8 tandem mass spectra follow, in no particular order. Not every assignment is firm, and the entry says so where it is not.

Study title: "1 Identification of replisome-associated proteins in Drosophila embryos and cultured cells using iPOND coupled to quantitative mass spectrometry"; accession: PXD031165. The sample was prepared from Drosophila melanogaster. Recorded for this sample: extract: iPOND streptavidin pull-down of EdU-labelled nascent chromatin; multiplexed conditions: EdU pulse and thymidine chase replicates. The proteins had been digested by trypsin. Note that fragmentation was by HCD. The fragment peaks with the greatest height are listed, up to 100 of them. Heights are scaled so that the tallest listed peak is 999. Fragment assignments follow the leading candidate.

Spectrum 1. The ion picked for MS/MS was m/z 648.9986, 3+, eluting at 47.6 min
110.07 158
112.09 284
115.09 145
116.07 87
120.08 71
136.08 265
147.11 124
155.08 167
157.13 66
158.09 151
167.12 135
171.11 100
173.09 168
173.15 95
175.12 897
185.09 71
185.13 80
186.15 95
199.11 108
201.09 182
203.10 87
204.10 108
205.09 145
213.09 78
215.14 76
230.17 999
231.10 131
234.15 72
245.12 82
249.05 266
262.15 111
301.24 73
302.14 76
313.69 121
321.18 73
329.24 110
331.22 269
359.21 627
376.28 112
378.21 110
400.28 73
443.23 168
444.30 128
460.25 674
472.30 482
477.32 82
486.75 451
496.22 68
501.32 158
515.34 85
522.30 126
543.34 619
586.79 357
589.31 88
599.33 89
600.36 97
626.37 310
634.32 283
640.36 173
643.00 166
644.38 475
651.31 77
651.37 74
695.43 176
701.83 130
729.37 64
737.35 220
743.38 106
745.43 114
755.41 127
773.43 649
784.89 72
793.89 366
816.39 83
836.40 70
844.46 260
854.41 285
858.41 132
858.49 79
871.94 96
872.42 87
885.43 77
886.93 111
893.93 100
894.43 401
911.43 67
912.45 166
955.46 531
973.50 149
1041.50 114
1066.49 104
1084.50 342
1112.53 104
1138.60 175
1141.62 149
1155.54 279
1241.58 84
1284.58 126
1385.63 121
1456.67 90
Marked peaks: 175.12 -> y1, 262.15 -> y2, 460.25 -> y4, 486.75 -> y9^2, 586.79 -> y11^2, 651.31 -> y12^2, 701.83 -> y13^2, 737.35 -> y14^2, 793.89 -> y15^2, 359.21 -> b1, 472.30 -> b2, 543.34 -> b3, 644.38 -> b4, 773.43 -> b5, 844.46 -> b6, 973.50 -> b7, 743.38 -> b12^2, 158.09 -> y1-17, 245.12 -> y2-17, 443.23 -> y4-17, 599.33 -> y5-17, 854.41 -> y8-17, 955.46 -> y9-17, 1084.50 -> y10-17, 1155.54 -> y11-17, 1284.58 -> y12-17, 1385.63 -> y13-17, 1456.67 -> y14-17, 784.89 -> y15-18^2, 626.37 -> b4-18, 755.41 -> b5-18, 331.22 -> a1, 444.30 -> a2, 515.34 -> a3, 745.43 -> a5, 643.00 -> prec-18^3, 155.08 -> internal-AT-18, 157.13 -> internal-LA-28, 171.11 -> internal-PT-28, 173.09 -> internal-AT, 185.13 -> internal-LA, 199.11 -> internal-PT, 201.09 -> internal-EA, 203.10 -> internal-TE-28, 213.09 -> internal-TE-18, 231.10 -> internal-TE, 302.14 -> internal-ATE, 112.09 -> immonium R-17, 230.17 -> whole tag
Ranked matches: {"(+229.16)-ELATEAETN(-17.03)GTRPTSR": "fair, 70%"}

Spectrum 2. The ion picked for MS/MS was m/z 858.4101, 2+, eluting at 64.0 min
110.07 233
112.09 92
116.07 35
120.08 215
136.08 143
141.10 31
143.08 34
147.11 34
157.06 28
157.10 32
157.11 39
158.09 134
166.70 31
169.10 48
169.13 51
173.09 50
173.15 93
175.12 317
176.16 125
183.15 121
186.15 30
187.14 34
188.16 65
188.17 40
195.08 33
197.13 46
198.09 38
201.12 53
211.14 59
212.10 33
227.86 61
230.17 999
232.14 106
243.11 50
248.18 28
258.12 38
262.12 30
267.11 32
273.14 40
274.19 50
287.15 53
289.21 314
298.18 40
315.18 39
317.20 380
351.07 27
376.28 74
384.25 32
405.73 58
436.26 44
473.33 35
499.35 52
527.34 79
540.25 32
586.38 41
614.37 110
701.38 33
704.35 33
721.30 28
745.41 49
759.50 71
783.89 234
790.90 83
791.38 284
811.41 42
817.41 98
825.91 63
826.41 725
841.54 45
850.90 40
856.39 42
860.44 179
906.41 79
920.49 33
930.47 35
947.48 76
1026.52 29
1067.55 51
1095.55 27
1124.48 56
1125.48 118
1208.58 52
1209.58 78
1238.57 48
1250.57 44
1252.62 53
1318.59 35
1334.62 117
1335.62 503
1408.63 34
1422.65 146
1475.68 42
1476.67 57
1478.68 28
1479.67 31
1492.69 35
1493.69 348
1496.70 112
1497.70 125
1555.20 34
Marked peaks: 175.12 -> y1, 232.14 -> y2, 317.20 -> b1, 527.34 -> b3, 614.37 -> b4, 745.41 -> b5, 860.44 -> b6, 947.48 -> b7, 1208.58 -> b9, 157.11 -> y1-18, 158.09 -> y1-17, 315.18 -> y3-64, 704.35 -> y6-64, 791.38 -> y7-64, 906.41 -> y8-64, 1124.48 -> y10-64, 1334.62 -> y12-64, 289.21 -> a1, 499.35 -> a3, 586.38 -> a4, 825.91 -> prec-64^2, 298.18 -> internal-PLS, 112.09 -> immonium R-17, 120.08 -> immonium F, 230.17 -> whole tag, 826.41 -> prec-64^2 iso1, 1125.48 -> y10-64 iso1, 1209.58 -> b9 iso1, 1335.62 -> y12-64 iso1
Ranked matches: {"(+229.16)-SPLSMDSFNQM(+15.99)GR at M+1": "firm, 99%"}
Theoretical neutral mass: 1713.8017 Da | Explained intensity: 56% | Source protein: EG:100G10.7 protein (Spg7, O76867) | Residues: 311-323 | Organism: Drosophila melanogaster | Residues the ladder does not order: P2-L3, F8-N9, Q10-M11

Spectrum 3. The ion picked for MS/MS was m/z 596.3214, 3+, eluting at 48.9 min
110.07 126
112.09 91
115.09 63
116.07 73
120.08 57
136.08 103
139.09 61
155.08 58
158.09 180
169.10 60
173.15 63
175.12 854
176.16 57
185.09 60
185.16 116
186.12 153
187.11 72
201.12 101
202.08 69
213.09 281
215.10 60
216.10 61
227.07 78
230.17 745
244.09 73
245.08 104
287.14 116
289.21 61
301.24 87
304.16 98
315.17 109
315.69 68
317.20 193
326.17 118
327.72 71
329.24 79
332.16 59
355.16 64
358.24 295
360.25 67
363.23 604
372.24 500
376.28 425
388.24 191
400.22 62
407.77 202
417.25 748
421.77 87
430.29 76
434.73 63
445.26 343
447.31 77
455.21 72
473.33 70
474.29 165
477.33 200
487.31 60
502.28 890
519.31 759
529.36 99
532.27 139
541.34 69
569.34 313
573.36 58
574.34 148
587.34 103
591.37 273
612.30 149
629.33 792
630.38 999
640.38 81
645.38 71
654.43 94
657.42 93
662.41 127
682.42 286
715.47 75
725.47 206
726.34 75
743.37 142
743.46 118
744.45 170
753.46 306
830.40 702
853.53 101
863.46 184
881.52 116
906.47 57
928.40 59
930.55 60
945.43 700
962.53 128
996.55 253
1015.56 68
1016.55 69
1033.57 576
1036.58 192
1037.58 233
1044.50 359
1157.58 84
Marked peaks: 175.12 -> y1, 304.16 -> y2, 417.25 -> y3, 532.27 -> y4, 629.33 -> y5, 315.17 -> y5^2, 743.37 -> y6, 830.40 -> y7, 945.43 -> y8, 1044.50 -> y9, 1157.58 -> y10, 216.10 -> b3, 630.38 -> b5, 315.69 -> b5^2, 743.46 -> b6, 372.24 -> b6^2, 421.77 -> b7^2, 158.09 -> y1-17, 287.14 -> y2-17, 400.22 -> y3-17, 612.30 -> y5-17, 726.34 -> y6-17, 928.40 -> y8-17, 363.23 -> b6-18^2, 715.47 -> a6, 326.17 -> internal-PDI, 455.21 -> internal-PDIE, 112.09 -> immonium R-17, 230.17 -> whole tag
Ranked matches: {"SAGGK(+229.16)LVDSNPDIER": "firm, 99%"}
Theoretical neutral mass: 1785.9424 Da | Explained intensity: 45% | Source protein: ATP synthase-coupling factor 6, mitochondrial (ATPsynCF6, Q24407) | Residues: 50-64 | Organism: Drosophila melanogaster | Residues the ladder does not order: S1-G3, G4-K5

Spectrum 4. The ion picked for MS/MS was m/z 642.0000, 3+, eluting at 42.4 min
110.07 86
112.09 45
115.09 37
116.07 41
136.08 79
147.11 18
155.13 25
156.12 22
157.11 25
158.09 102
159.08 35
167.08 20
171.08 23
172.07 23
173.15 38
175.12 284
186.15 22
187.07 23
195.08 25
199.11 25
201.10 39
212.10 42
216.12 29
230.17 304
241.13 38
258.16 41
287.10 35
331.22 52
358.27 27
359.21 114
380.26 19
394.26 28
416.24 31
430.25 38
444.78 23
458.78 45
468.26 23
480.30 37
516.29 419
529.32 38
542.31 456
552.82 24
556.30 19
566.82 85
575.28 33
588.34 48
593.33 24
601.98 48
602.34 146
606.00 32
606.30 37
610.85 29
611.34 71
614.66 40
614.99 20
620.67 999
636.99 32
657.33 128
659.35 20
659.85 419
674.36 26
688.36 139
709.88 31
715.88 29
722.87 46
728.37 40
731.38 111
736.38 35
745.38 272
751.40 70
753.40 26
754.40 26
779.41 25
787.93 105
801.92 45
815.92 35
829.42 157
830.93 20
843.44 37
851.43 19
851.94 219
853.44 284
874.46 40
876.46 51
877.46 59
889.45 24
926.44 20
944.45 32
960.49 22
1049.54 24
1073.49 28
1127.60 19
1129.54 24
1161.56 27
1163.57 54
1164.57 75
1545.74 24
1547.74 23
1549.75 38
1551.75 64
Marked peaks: 175.12 -> y1, 606.30 -> y5, 359.21 -> b1, 430.25 -> b2, 394.26 -> b3^2, 458.78 -> b4^2, 516.29 -> b5^2, 566.82 -> b6^2, 602.34 -> b7^2, 659.85 -> b8^2, 688.36 -> b9^2, 745.38 -> b10^2, 801.92 -> b11^2, 157.11 -> y1-18, 158.09 -> y1-17, 258.16 -> y2-64, 542.31 -> y5-64, 657.33 -> y6-64, 728.37 -> y7-64, 829.42 -> y8-64, 944.45 -> y9-64, 1073.49 -> y10-64, 593.33 -> b7-18^2, 736.38 -> b10-18^2, 331.22 -> a1, 620.67 -> prec-64^3, 287.10 -> internal-N(+0.98)GN, 112.09 -> immonium R-17, 230.17 -> whole tag
Ranked matches: {"(+229.16)-EAK(+229.16)EDTAN(+0.98)GNIM(+15.99)R": "firm, 99%"}
Theoretical neutral mass: 1922.9773 Da | Explained intensity: 60% | Source protein: SUMO-activating enzyme subunit (Uba2, Q7KJV6) | Residues: 245-257 | Organism: Drosophila melanogaster | Residues the ladder does not order: none

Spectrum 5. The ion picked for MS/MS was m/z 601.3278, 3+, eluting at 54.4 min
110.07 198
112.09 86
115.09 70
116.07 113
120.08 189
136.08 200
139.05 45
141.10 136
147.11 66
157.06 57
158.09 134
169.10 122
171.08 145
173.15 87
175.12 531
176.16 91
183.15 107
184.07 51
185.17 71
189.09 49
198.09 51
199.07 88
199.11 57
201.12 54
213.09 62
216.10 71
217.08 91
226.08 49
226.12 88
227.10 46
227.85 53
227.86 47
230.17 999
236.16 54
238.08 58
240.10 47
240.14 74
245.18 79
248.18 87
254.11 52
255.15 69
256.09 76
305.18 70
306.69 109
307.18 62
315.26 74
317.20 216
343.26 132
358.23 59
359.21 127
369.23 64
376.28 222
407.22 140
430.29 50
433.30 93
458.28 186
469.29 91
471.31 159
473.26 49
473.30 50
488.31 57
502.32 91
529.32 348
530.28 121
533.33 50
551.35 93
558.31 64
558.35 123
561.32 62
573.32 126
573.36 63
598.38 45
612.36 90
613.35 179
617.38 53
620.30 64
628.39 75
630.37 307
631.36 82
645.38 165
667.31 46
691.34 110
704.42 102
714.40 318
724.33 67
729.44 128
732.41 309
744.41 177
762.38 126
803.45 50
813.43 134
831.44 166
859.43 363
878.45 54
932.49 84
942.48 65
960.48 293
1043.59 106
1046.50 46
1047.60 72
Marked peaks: 175.12 -> y1, 620.30 -> y5, 691.34 -> y6, 762.38 -> y7, 859.43 -> y8, 343.26 -> b1, 471.31 -> b2, 558.35 -> b3, 645.38 -> b4, 732.41 -> b5, 158.09 -> y1-17, 714.40 -> b5-18, 315.26 -> a1, 617.38 -> a4, 704.42 -> a5, 240.14 -> internal-PAA, 112.09 -> immonium R-17, 230.17 -> whole tag
Ranked matches: {"(+229.16)-LQSSSPIPAATQSER at M+1": "firm, 99%"}
Theoretical neutral mass: 1799.9580 Da | Explained intensity: 33% | Source protein: Chromatin-remodeling ATPase INO80 (Ino80, Q9VDY1) | Residues: 1339-1353 | Organism: Drosophila melanogaster | Residues the ladder does not order: P6-I7, T11-E14

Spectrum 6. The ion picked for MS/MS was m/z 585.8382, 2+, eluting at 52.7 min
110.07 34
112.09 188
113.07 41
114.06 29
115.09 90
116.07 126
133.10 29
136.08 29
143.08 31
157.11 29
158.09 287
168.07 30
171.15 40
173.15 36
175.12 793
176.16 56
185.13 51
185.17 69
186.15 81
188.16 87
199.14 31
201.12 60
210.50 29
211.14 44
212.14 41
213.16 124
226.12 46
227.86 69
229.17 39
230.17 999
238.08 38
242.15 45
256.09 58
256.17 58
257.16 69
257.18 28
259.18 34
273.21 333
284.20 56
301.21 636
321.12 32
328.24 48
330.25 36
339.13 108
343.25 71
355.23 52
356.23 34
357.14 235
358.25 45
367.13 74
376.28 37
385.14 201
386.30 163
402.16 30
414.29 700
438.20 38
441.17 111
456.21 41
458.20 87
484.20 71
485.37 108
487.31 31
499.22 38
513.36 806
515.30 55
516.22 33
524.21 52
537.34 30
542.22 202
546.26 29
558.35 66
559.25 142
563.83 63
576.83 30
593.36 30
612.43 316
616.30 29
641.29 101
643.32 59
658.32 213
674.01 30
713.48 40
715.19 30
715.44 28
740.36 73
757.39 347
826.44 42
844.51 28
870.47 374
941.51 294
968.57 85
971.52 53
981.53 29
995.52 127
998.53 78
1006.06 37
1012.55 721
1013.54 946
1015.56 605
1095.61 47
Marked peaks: 175.12 -> y1, 458.20 -> y4, 559.25 -> y5, 658.32 -> y6, 757.39 -> y7, 870.47 -> y8, 301.21 -> b1, 414.29 -> b2, 513.36 -> b3, 612.43 -> b4, 713.48 -> b5, 157.11 -> y1-18, 158.09 -> y1-17, 441.17 -> y4-17, 542.22 -> y5-17, 641.29 -> y6-17, 740.36 -> y7-17, 273.21 -> a1, 386.30 -> a2, 485.37 -> a3, 576.83 -> prec-18^2, 171.15 -> internal-VV-28, 185.17 -> internal-IV-28, 199.14 -> internal-VV, 201.12 -> internal-VT, 213.16 -> internal-IV, 238.08 -> internal-TD(-18.01)G-18, 256.09 -> internal-TD(-18.01)G, 385.14 -> internal-TD(-18.01)GE, 112.09 -> immonium R-17, 230.17 -> whole tag
Ranked matches: {"(+229.16)-AIVVTD(-18.01)GER": "fair, 80%", "(+229.16)-AIVVTDGE(-18.01)R": "speculative, 10%"}

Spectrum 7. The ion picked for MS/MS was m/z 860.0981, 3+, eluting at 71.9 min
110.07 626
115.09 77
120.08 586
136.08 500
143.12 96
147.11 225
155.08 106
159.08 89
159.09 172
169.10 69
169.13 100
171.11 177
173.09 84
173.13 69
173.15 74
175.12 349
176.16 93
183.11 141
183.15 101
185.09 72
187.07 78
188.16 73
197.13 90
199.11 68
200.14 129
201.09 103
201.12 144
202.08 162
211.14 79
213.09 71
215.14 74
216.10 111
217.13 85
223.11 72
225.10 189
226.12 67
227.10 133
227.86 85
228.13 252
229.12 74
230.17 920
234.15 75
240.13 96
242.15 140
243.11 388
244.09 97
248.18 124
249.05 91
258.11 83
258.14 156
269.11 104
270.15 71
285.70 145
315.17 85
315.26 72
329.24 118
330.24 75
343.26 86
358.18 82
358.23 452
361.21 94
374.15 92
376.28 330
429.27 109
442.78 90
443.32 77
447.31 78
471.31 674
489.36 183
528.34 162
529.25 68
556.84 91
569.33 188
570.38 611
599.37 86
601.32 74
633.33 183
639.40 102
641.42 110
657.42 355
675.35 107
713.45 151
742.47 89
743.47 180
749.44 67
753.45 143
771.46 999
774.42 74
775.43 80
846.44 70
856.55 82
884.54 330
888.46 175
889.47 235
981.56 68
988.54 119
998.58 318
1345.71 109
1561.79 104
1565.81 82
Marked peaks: 243.11 -> y2, 374.15 -> y3, 358.23 -> b1, 471.31 -> b2, 570.38 -> b3, 657.42 -> b4, 771.46 -> b5, 884.54 -> b6, 998.58 -> b7, 225.10 -> y2-18, 639.40 -> b4-18, 753.45 -> b5-18, 981.56 -> b7-17, 330.24 -> a1, 443.32 -> a2, 743.47 -> a5, 856.55 -> a6, 315.17 -> internal-SNL, 110.07 -> immonium H, 136.08 -> immonium Y, 230.17 -> whole tag
Ranked matches: {"(+229.16)-QIVSNLNLSATNSYNDQLMHS": "good, 90%"}
Theoretical neutral mass: 2577.2696 Da | Explained intensity: 43% | Source protein: Probable methylcrotonoyl-CoA carboxylase beta chain, mitochondrial (Mccc2, Q9V9A7) | Residues: 288-308 | Organism: Drosophila melanogaster | Specificity: one end was not made by the enzyme | Residues the ladder does not order: L8-L18, H20-S21

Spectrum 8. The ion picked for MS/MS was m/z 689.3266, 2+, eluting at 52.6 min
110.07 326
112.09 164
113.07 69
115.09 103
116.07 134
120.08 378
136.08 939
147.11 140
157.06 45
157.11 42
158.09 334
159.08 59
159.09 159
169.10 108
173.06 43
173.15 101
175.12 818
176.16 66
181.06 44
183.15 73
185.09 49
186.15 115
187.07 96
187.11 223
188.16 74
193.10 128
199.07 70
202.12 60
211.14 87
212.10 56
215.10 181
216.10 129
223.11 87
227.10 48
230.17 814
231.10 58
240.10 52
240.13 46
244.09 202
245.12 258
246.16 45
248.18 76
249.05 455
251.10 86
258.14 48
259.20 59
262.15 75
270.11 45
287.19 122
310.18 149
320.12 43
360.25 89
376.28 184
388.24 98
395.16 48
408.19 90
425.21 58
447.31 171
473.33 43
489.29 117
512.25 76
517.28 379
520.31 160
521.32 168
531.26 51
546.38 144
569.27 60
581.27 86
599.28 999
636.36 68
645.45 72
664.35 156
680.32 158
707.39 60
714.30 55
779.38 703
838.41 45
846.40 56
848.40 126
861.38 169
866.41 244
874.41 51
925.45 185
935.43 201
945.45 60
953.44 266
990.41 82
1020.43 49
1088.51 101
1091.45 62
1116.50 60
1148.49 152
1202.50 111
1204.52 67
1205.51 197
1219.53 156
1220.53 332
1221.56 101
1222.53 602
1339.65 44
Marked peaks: 175.12 -> y1, 262.15 -> y2, 425.21 -> y3, 512.25 -> y4, 599.28 -> y5, 714.30 -> y6, 861.38 -> y7, 990.41 -> y8, 287.19 -> b1, 388.24 -> b2, 517.28 -> b3, 664.35 -> b4, 779.38 -> b5, 866.41 -> b6, 953.44 -> b7, 1116.50 -> b8, 157.11 -> y1-18, 158.09 -> y1-17, 245.12 -> y2-17, 408.19 -> y3-17, 581.27 -> y5-18, 848.40 -> b6-18, 935.43 -> b7-18, 259.20 -> a1, 360.25 -> a2, 489.29 -> a3, 636.36 -> a4, 925.45 -> a7, 1088.51 -> a8, 680.32 -> prec-18^2, 223.11 -> internal-SY-28, 231.10 -> internal-TE, 251.10 -> internal-SY, 112.09 -> immonium R-17, 120.08 -> immonium F, 136.08 -> immonium Y, 230.17 -> whole tag
Ranked matches: {"(+229.16)-GTEFDSSYSR": "firm, 99%"}
Theoretical neutral mass: 1376.6411 Da | Explained intensity: 55% | Source protein: peptidylprolyl isomerase (Dmel\CG14715, Q9VGK3) | Residues: 55-64 | Organism: Drosophila melanogaster | Specificity: one end was not made by the enzyme | Residues the ladder does not order: none